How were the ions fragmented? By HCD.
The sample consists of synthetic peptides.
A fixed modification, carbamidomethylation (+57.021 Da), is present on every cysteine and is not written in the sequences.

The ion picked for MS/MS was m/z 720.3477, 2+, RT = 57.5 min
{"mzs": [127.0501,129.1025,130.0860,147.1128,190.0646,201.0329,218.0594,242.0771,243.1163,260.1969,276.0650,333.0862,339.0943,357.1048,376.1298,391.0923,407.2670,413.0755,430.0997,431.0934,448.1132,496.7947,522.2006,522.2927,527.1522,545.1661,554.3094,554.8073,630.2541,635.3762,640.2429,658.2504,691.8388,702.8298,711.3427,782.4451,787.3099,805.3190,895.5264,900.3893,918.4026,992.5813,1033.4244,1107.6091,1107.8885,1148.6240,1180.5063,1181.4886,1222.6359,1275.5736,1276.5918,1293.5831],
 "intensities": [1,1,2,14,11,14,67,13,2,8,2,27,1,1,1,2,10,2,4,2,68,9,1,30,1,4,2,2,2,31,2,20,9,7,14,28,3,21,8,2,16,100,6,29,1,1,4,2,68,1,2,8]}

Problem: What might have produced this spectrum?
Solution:
1. GCDDPLFLDFLK | confident, 99%

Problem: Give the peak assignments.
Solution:
  129.1025 y1-H2O
  130.0860 y1-NH3
  147.1128 y1
  190.0646 a2
  218.0594 b2
  260.1969 y2
  276.0650 int. CD
  333.0862 b3
  391.0923 int. CDD
  407.2670 y3
  430.0997 b4-H2O
  448.1132 b4
  496.7947 y8++
  522.2927 y4
  527.1522 b5-H2O
  545.1661 b5
  554.3094 y9++
  554.8073 y9++ M+1
  630.2541 a6
  635.3762 y5
  640.2429 b6-H2O
  658.2504 b6
  691.8388 y11++
  711.3427 parent-H2O++
  782.4451 y6
  787.3099 b7-H2O
  805.3190 b7
  895.5264 y7
  900.3893 b8-H2O
  918.4026 b8
  992.5813 y8
  1033.4244 b9
  1107.6091 y9
  1180.5063 b10
  1222.6359 y10
  1275.5736 b11-H2O
  1293.5831 b11

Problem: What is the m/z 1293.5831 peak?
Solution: m/z 1293.5831 represents b11, namely the first 11 residues (GCDDPLFLDFL), charge 1+.

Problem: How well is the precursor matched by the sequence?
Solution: Error +0.4 ppm vs. calculated m/z 720.3474.